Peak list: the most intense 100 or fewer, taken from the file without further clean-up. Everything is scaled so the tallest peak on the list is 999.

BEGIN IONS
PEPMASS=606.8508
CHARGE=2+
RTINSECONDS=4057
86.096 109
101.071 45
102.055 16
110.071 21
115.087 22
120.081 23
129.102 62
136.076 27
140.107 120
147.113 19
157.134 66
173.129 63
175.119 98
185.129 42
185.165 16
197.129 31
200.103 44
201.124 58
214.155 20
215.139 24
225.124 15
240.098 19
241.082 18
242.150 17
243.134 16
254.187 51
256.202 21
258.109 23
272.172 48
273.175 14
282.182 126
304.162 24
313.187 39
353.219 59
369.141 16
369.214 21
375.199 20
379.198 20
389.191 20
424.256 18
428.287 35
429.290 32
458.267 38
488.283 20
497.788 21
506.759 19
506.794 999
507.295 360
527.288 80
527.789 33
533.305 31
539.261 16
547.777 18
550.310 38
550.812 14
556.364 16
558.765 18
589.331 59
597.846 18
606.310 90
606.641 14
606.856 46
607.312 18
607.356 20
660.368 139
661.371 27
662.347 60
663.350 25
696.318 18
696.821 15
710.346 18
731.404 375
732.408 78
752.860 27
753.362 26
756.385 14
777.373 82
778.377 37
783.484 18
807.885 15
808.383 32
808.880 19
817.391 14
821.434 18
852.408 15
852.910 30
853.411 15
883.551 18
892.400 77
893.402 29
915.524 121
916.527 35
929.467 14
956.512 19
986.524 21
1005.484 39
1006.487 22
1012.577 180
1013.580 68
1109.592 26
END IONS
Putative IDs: {"LSPK[Propionyl]AATLAER": "90%"}
Mass error: -0.3 ppm
Share of listed intensity explained: 65%
Bond coverage: 10 of 10
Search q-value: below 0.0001
Protein match: Serpin H1 (SERPINH1, P50454)
Neutral mass: 1211.687 Da
Order taken from the database: none
Interpreted peaks: 175.12 y1, 304.16 y2, 375.20 y3, 488.28 y4, 589.33 y5, 660.37 y6, 731.40 y7, 915.52 y8, 458.27 y8^2, 1012.58 y9, 506.79 y9^2, 550.31 y10^2, 201.12 b2, 497.79 y9-H2O^2, 173.13 a2, 597.85 precursor-H2O^2, 606.86 precursor^2, 157.13 internal LA-CO, 185.13 internal LA, 197.13 internal TL-H2O, 215.14 internal TL, 254.19 internal PK[Propionyl]-CO, 282.18 internal PK[Propionyl], 353.22 internal PK[Propionyl]A, 369.21 internal SPK[Propionyl], 424.26 internal PK[Propionyl]AA, 86.10 L/I immonium, 102.06 E immonium, 507.30 y9^2 M+1, 550.81 y10^2 M+1, 607.36 precursor^2 M+1, 661.37 y6 M+1, 732.41 y7 M+1, 916.53 y8 M+1, 1013.58 y9 M+1

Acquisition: The study covers Escherichia coli and Homo sapiens. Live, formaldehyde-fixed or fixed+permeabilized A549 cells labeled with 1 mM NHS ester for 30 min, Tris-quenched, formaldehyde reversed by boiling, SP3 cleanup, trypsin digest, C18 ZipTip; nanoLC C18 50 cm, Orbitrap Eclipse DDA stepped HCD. The sample: strain: A549; material: cells; treatment: 4% formaldehyde fixation; dose: 1 mM labeling reagent; time: 30 min labeling; medium: Ham's F-12K with 10% FBS. Proteolysis was carried out with trypsin. Instrument = Orbitrap Eclipse; fragmentation = HCD.